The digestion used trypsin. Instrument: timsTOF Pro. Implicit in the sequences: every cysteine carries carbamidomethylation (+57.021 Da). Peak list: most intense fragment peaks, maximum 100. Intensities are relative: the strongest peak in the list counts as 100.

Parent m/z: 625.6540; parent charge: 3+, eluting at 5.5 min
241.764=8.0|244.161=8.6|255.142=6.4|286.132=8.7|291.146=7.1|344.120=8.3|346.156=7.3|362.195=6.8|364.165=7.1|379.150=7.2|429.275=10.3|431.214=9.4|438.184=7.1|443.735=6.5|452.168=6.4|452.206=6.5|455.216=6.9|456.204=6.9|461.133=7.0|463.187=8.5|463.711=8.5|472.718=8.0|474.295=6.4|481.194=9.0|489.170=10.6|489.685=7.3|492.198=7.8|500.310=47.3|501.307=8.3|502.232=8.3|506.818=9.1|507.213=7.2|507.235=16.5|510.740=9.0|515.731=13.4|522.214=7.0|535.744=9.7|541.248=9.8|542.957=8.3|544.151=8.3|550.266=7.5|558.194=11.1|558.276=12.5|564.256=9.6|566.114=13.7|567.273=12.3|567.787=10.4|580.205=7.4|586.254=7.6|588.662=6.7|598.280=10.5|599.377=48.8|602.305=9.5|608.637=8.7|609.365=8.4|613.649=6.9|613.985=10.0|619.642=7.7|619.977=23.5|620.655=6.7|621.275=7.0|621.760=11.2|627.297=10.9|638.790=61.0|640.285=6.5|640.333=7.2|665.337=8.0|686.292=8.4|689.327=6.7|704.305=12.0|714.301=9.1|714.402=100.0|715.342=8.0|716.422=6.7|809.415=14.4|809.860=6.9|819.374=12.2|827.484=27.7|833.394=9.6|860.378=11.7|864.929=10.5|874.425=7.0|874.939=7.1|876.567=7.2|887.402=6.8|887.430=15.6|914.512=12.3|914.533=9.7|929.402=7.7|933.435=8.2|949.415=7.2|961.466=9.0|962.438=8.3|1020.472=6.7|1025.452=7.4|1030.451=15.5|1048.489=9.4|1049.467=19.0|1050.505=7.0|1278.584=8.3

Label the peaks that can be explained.
m/z 244.161: y2
m/z 429.275: y4
m/z 500.310: y5
m/z 599.377: y6
m/z 714.402: y7
m/z 827.484: y8
m/z 914.512: y9
m/z 809.415: y15²⁺
m/z 602.305: b5
m/z 860.378: b7
m/z 638.790: b11²⁺
m/z 864.929: b16²⁺
m/z 1030.451: b9-H2O
m/z 515.731: b9-H2O²⁺
m/z 619.642: p-H2O³⁺
m/z 619.977: p-NH3³⁺

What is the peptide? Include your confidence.
KESKEEETSIDVAGKPK
How sure: 0.99

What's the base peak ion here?
m/z 714.402 = y7; the last 7 residues (DVAGKPK), charge 1+.